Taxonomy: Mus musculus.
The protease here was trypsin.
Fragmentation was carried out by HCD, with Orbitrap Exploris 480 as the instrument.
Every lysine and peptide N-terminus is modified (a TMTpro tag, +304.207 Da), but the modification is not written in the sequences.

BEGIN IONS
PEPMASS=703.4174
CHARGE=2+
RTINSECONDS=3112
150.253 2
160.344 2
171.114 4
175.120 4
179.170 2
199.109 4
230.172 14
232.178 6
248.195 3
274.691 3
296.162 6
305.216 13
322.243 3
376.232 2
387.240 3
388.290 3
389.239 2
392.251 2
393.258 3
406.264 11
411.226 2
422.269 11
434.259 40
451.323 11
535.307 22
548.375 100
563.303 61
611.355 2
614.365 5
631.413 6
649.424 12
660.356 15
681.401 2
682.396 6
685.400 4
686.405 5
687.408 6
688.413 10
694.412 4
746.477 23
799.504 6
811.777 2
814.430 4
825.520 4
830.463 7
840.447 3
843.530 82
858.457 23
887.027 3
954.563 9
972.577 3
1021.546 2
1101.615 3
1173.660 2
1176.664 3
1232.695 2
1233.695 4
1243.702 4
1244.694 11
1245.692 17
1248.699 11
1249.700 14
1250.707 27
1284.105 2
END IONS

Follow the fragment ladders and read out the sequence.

Precursor (2+) at m/z 703.4174: neutral mass 1404.820 Da.

y ions read from the C-terminal end; the starting point is water plus a proton (19.018):
y1 451.323: +432.305 = K(+304.21)
y2 548.375: +97.052 = P
y3 649.424: +101.049 = T
y4 746.477: +97.053 = P
y5 843.530: +97.053 = P
y6 972.577: +129.047 = E
Last y -> MH+ (whole peptide): 433.25 = E with the terminal +304.21

Start at 1.007 (a proton) and follow the b series from the N-terminus:
b1 434.259: +433.252 = E with the terminal +304.21
b2 563.303: +129.044 = E
b3 660.356: +97.053 = P
b5 858.457: +198.101 = a gap, perhaps P + T
End of the b ladder to MH+ - H2O: 529.36 = a gap, perhaps K(+304.21) + P

The matched peptide is EEPPTPK, calculated mass 1404.811 Da.

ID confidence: 99%
Fragment ions: 171.114: internal PT-CO | 199.109: internal PT | 296.162: internal PPT | 305.216: cleaved tag | 406.264: a1 | 422.269: y5++ | 434.259: b1 | 451.323: y1 | 535.307: a2 | 548.375: y2 | 563.303: b2 | 631.413: y3-H2O | 649.424: y3 | 660.356: b3 | 694.412: precursor-H2O++ | 746.477: y4 | 825.520: y5-H2O | 830.463: a5 | 840.447: b5-H2O | 843.530: y5 | 858.457: b5 | 954.563: y6-H2O | 972.577: y6